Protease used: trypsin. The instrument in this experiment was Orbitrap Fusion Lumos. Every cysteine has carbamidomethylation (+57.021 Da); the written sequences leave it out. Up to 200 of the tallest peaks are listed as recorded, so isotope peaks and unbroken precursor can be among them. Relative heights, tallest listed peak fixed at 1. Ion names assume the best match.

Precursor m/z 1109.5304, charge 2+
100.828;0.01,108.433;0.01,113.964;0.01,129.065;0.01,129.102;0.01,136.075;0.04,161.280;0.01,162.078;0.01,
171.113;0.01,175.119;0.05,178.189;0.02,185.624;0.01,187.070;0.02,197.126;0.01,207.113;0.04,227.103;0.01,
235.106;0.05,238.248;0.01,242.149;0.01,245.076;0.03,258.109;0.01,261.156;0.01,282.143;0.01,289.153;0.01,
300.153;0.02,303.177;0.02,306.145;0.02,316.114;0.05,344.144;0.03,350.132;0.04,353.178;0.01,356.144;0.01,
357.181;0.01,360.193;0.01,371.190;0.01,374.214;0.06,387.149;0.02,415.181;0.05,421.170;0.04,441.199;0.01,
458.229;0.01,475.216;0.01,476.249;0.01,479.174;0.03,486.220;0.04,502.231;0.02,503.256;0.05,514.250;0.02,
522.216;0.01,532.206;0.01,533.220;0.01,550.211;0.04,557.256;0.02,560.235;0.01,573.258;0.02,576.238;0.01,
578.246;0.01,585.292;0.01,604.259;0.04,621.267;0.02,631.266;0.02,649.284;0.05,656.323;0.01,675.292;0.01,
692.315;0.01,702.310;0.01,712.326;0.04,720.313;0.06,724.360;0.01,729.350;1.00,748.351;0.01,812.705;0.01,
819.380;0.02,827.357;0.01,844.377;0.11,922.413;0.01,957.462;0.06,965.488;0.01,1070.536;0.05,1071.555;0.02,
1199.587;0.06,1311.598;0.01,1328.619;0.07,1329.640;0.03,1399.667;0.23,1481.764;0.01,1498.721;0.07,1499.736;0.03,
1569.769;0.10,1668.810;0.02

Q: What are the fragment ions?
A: 136.075 = immonium Y | 171.113 = int. VA | 175.119 = y1 | 187.070 = int. AD | 207.113 = a2 | 227.103 = int. PE | 235.106 = b2 | 242.149 = int. AVA | 245.076 = int. DE | 282.143 = int. EVA-H2O | 300.153 = int. EVA | 303.177 = y2 | 306.145 = b3 | 316.114 = int. ADE | 344.144 = int. DEV | 350.132 = int. YAD | 356.144 = int. PEE | 371.190 = int. AVAE | 374.214 = y3 | 415.181 = int. ADEV | 421.170 = b4 | 479.174 = int. YADE | 503.256 = y4 | 522.216 = a5 | 532.206 = b5-H2O | 550.211 = b5 | 631.266 = b6-H2O | 649.284 = b6 | 702.310 = b7-H2O | 712.326 = y6-NH3 | 720.313 = b7 | 729.350 = y6 | 819.380 = b8 | 827.357 = y7-NH3 | 844.377 = y7 | 957.462 = y8 | 1070.536 = y9 | 1199.587 = y10 | 1311.598 = y11-NH3 | 1328.619 = y11 | 1399.667 = y12 | 1498.721 = y13 | 1499.736 = y13 13C | 1569.769 = y14

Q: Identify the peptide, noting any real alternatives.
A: AYADEVAVAEELLDPEEAQR 99%

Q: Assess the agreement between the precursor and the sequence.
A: Computed m/z 1109.5291, giving +1.1 ppm error.